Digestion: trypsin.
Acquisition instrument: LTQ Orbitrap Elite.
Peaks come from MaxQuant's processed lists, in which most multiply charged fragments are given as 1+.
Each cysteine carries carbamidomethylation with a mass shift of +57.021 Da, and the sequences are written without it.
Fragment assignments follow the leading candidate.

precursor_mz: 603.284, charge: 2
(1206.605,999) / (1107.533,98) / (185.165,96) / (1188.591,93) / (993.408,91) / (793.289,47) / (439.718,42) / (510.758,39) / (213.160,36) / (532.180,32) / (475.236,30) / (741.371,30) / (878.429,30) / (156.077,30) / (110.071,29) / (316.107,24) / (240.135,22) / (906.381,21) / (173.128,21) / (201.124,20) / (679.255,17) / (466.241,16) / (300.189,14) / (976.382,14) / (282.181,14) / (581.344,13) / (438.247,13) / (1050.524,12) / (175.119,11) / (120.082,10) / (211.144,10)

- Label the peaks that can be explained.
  {"110.071": "H immonium", "120.082": "F immonium", "156.077": "y_1", "185.165": "a_2", "213.160": "b_2", "282.181": "b_3-H2O", "300.189": "b_3", "316.107": "y_2", "532.180": "y_4", "679.255": "y_5", "793.289": "y_6", "906.381": "y_7", "976.382": "y_8-NH3", "993.408": "y_8"}

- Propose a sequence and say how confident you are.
  VLSLNFSECH
Certainty: 0.99

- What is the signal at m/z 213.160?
  The ion observed at m/z 213.160 is b_2. It represents the first 2 residues (VL), charge 1+.

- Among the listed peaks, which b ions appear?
  b2 and b3.

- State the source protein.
  Ras GTPase-activating protein-binding protein 2 (G3BP2, Q9UN86), residues 65 to 74.